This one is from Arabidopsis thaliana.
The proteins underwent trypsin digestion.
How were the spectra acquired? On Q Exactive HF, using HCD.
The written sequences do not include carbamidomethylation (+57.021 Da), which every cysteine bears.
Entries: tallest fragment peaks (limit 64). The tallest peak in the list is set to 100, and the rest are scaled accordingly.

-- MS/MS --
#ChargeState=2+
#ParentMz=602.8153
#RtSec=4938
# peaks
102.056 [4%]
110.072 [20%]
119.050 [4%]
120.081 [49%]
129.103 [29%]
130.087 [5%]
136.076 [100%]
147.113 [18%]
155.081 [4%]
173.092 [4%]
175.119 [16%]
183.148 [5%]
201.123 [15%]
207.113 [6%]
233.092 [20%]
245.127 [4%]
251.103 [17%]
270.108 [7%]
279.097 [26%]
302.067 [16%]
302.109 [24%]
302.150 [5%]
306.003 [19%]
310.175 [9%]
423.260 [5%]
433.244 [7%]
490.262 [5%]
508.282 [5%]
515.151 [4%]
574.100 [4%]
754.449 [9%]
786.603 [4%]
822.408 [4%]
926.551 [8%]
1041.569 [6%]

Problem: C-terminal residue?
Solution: Lysine, K.

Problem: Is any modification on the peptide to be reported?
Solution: None to report.

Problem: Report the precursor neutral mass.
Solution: Neutral mass = 2 × (m/z − 1.00728) = 1203.616 Da.

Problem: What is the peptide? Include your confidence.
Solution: {"YDATFIAIYK": "99%"}

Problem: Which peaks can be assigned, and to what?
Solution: 120.081 is immonium F; 129.103 is y_1-H2O; 130.087 is y_1-NH3; 136.076 is immonium Y; 147.113 is y_1; 155.081 is int. AT-H2O; 173.092 is int. AT; 251.103 is a_2; 279.097 is b_2; 310.175 is y_2; 423.260 is y_3; 433.244 is int. ATFI; 754.449 is y_6; 926.551 is y_8; 1041.569 is y_9

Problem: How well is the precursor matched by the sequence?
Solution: theoretical_mz=602.8161; error=-1.3 ppm.

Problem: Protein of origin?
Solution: UTP:RNA uridylyltransferase 1 (URT1, O64642), residues 434 to 443; it is shared, with other genes numbering 3.

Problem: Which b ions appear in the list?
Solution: b2.

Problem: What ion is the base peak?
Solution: At m/z 136.076: immonium Y, corresponding to the immonium ion of tyrosine.